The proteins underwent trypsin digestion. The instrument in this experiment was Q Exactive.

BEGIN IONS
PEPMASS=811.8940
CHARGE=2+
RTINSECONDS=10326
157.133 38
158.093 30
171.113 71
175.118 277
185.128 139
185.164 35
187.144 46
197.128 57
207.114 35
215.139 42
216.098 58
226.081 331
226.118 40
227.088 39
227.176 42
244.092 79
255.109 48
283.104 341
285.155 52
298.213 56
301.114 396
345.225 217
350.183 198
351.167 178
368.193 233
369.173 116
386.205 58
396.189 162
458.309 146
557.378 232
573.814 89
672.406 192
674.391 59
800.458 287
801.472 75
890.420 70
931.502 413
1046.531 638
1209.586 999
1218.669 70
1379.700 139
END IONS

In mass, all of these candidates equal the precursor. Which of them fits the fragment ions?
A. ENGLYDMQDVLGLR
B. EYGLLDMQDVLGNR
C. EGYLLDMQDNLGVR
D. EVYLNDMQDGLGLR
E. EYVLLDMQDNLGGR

A fits best.

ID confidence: 99%
Marked peaks:
ion	m/z
y1-NH3	158.093
GL internal	171.113
y1	175.118
a2	216.098
b2-H2O	226.081
b2	244.092
b3-H2O	283.104
NGL internal	285.155
b3	301.114
y3	345.225
b4-H2O	396.189
y4	458.309
y5	557.378
y6	672.406
y7	800.458
y8	931.502
y9	1046.531
y10	1209.586
y12	1379.700